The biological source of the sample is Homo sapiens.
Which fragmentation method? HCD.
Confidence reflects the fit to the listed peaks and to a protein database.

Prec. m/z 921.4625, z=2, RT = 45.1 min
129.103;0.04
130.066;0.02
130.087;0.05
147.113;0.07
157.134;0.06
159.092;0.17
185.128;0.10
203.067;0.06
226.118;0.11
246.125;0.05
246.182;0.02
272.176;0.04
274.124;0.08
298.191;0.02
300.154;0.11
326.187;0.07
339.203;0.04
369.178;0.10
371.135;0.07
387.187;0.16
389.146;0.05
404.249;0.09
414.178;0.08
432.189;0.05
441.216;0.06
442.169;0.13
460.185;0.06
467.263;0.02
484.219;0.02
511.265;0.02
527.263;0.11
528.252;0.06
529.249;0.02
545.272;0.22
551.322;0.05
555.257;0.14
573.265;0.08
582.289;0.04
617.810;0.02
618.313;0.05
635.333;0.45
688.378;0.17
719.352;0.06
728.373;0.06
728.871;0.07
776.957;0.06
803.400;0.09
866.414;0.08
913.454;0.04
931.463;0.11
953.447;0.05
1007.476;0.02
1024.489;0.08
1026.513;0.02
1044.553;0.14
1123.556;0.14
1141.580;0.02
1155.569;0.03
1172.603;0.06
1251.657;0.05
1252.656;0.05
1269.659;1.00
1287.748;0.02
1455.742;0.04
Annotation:
| m/z | ion |
|---|---|
| 1269.659 | y(11) |
| 635.333 | y(11)++ |
| 545.272 | a(5) |
| 159.092 | immonium W |
| 688.378 | y(6) |
| 387.187 | b(4) |
| 1044.553 | y(9) |
| 555.257 | b(5)-H2O |
| 226.118 | internal PQ |
| 931.463 | y(8) |
| 300.154 | b(3) |
| 369.178 | b(4)-H2O |
| 185.128 | b(2) |
| 404.249 | y(4) |
| 803.400 | y(7) |
| 573.265 | b(5) |
| 147.113 | y(1) |
| 728.871 | y(12)++ 13C |
| 371.135 | internal DSW-H2O |
| 719.352 | internal PQLQDH |
| 157.134 | a(2) |
| 728.373 | y(12)++ |
| 203.067 | internal DS |
| 460.185 | internal ADSW |
| 1172.603 | y(10) |
| 551.322 | y(5) |
| 1252.656 | y(11)-H2O 13C |
| 389.146 | internal DSW |
| 1251.657 | y(11)-H2O |
| 130.087 | y(1)-NH3 |
| 1455.742 | y(12) |
| 582.289 | internal PQLQD |
| 339.203 | internal PQL |
| 129.103 | y(1)-H2O |
| 913.454 | y(8)-H2O |
| 1155.569 | y(10)-NH3 |
| 246.182 | y(2) |
| 467.263 | internal PQLQ |
Peptide: IADSWPQLQDHFSAVK
Est. probability: 99%
Other candidates: none
PTMs: none | Error: -0.2 ppm | Share of listed intensity explained: 76% | Protein match: Multifunctional procollagen lysine hydroxylase and glycosyltransferase LH3 (PLOD3, O60568) | Residues: 343-358 | Order not fixed by the main ion series: I1-A2, S13-A14